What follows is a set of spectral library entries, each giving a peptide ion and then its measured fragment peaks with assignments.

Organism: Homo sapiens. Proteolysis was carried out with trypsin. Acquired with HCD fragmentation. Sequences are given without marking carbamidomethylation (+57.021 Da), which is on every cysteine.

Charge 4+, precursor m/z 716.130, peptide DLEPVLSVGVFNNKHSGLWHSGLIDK
110.072 4 imm(H)
120.081 4 imm(F)
129.103 7 y_1-H2O
130.087 3 y_1-NH3
138.092 3
141.103 4
147.113 4 y_1
156.102 3
159.113 4 internal-SV-CO
169.134 29 internal-PV-CO
183.113 8
184.098 2
185.166 2
187.109 2 internal-SV
197.129 18 internal-PV
201.124 100 a_2
209.092 3
211.108 2 b_2-H2O
226.119 1
229.119 28 b_2
244.130 2 y_2-H2O
258.146 1 internal-SGL
262.141 4 y_2
266.151 2
280.168 4
282.182 2
310.177 1
310.212 6 internal-PVL
325.189 2
343.195 1
358.162 3 b_3
365.220 3
375.227 2 y_3
379.236 3
393.253 3
397.246 2 internal-PVLS
421.247 2
423.261 2
478.308 1
490.269 2
545.333 2 y_5
623.315 1
632.362 4 y_6
769.424 4 y_7
779.400 1
955.508 2 y_8
1054.566 1 y_19++
1098.580 1
1154.615 1 y_21++
1212.649 2 y_11
1349.705 2 y_12
Conf.: 99%